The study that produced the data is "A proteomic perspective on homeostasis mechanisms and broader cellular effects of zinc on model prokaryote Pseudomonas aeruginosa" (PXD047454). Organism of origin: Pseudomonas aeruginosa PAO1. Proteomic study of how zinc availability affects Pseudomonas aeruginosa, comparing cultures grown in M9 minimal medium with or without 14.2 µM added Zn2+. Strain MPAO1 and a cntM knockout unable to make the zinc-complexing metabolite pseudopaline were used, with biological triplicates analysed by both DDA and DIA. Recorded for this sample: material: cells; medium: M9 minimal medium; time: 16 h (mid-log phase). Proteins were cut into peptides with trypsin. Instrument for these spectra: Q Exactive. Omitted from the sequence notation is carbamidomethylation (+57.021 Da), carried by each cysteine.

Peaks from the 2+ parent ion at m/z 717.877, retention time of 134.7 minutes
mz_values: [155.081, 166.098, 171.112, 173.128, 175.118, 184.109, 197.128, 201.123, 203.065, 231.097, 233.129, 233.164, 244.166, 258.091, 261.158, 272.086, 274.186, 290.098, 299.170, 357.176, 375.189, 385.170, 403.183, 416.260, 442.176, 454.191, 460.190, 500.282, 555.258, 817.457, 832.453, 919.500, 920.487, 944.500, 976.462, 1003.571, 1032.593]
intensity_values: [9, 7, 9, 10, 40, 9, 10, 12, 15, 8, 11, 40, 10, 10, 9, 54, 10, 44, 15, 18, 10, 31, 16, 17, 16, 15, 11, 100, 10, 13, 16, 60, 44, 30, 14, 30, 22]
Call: SDSLLSIPCTTIK, 0.90
Molecular formula: C61H107N15O22S; Matched intensity: 33%; Cleavages seen: 5 of 12; Organism: Pseudomonas aeruginosa; Order taken from the database: S1-D2, I7-K13
Peak assignments: 203.065 [b(2)], 272.086 [b(3)-H2O], 290.098 [b(3)], 375.189 [a(4)], 385.170 [b(4)-H2O], 403.183 [b(4)], 832.453 [y(7)], 919.500 [y(8)], 1032.593 [y(9)]